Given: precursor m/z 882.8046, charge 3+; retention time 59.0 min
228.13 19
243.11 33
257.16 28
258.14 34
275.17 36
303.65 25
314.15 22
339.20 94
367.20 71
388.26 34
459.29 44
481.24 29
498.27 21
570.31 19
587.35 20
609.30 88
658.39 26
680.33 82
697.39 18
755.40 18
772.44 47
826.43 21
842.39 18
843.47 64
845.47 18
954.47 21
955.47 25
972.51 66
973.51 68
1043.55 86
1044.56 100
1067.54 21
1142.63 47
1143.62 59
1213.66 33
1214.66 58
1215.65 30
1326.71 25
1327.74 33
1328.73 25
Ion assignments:
275.17: y2
388.26: y3
459.29: y4
587.35: y5
658.39: y6
772.44: y7
843.47: y8
972.51: y9
1043.55: y10
1142.63: y11
1213.66: y12
367.20: b4
481.24: b5
609.30: b6
680.33: b7
257.16: y2-H2O
258.14: y2-NH3
755.40: y7-NH3
826.43: y8-NH3
955.47: y9-NH3
339.20: a4
228.13: internal IN
243.11: internal NQ
314.15: internal NQA
973.51: y9 isotope
1044.56: y10 isotope
1143.62: y11 isotope
Assignment: [-17.0265]-QAAINQAQGEAAAILAVAEANAQAIQK
Reliability: firm
Mods: cyclisation to pyroglutamate on the N-terminus
Error: +5.5 ppm
Share of listed intensity explained: 80%
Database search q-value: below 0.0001
Neutral mass: 2645.392 Da
Residues whose order the peaks leave open: Q1-I4, Q8-L15, Q26-K27

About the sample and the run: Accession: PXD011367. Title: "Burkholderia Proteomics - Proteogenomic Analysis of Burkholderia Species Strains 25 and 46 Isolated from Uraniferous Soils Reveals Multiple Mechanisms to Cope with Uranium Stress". Origin (species): Burkholderia sp. H5.7(2011). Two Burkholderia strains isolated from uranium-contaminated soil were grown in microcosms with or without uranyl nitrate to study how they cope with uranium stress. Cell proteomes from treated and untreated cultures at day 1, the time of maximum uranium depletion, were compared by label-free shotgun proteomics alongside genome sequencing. The sample: strain: SRS-46; genome: SAMN08567954; material: cells; treatment: untreated (no uranium); dose: 0 µM uranium; time: 1 day; medium: 4 M medium with 0.04% yeast extract. The proteins were cleaved with trypsin. Data acquired on Q Exactive.